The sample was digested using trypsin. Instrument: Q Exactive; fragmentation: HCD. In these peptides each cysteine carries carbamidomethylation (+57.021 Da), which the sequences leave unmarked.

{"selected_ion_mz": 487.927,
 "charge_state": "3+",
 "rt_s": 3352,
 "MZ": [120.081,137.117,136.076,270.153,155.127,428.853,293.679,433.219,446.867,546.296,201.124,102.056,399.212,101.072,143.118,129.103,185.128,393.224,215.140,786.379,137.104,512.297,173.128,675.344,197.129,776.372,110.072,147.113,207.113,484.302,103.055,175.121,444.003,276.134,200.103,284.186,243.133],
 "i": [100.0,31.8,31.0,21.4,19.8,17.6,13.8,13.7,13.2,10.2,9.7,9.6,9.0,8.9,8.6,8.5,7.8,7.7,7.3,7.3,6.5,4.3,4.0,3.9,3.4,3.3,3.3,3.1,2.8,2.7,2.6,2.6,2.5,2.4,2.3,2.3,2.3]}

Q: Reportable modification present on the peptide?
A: Yes. To be listed: a heavy SILAC label on K2 and a heavy SILAC label on K11.

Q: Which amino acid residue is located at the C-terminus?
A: Lysine (K).

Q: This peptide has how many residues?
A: 11 amino acid residues.

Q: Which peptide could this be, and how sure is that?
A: {"FK[Label:13C(6)15N(2)]DIFQEIYDK[Label:13C(6)15N(2)]": "almost certain, 99%"}

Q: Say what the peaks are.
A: y(1) (155.13) | y(2) (270.15) | y(3) (433.22) | y(5) (675.34) | b(2) (284.19) | b(3) (399.21) | b(4) (512.30) | y(1)-H2O (137.12) | y(6)-NH3 (786.38) | a(4) (484.30) | internal EI-CO (215.14) | internal EI (243.13) | internal FQ (276.13) | Q immonium (101.07) | E immonium (102.06) | F immonium (120.08) | Y immonium (136.08)

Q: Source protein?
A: Isocitrate dehydrogenase [NADP] cytoplasmic (IDH1, O75874, Homo sapiens), residues 223 to 233.

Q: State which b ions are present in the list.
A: b2, b3 and b4.

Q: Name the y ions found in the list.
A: y1, y2, y3 and y5.